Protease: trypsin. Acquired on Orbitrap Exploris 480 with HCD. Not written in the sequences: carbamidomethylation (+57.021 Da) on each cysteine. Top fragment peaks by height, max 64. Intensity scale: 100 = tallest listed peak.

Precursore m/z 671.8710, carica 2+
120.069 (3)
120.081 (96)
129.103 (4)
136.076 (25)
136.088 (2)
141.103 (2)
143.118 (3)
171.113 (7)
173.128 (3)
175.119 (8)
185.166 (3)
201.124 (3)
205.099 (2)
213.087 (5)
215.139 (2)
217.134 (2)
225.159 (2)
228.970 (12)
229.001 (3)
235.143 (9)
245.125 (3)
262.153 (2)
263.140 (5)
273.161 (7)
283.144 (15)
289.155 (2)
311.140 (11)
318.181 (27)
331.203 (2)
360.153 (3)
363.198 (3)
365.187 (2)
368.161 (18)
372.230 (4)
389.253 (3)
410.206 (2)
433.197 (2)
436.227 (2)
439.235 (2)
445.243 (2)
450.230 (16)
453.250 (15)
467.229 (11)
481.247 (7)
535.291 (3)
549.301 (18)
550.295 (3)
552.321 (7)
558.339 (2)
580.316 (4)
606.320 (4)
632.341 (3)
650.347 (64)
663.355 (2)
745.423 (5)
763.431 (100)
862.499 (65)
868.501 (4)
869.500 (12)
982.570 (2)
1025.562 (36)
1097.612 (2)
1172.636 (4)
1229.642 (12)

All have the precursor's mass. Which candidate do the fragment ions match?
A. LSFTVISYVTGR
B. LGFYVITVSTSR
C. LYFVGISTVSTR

Best fit: B

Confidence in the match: very strong, 99%
Fragment assignments:
- imm(F), 120.08
- imm(Y), 136.08
- a2+, 143.12
- b2+, 171.11
- internal TV-CO, 173.13
- y1+, 175.12
- internal TV, 201.12
- internal GF, 205.10
- internal IT, 215.14
- internal YV-CO, 235.14
- y2-NH3+, 245.13
- y2+, 262.15
- internal YV, 263.14
- internal FY-CO, 283.14
- internal FY, 311.14
- b3+, 318.18
- y3+, 363.20
- internal GFY, 368.16
- internal FYV, 410.21
- y4+, 450.23
- a4+, 453.25
- internal GFYV, 467.23
- b4+, 481.25
- y5+, 549.30
- a5+, 552.32
- b5+, 580.32
- y11-H2O++, 606.32
- y6-H2O+, 632.34
- y6+, 650.35
- prec-NH3++, 663.36
- y7-H2O+, 745.42
- y7+, 763.43
- y8+, 862.50
- y9+, 1025.56
- y10+, 1172.64
- y11+, 1229.64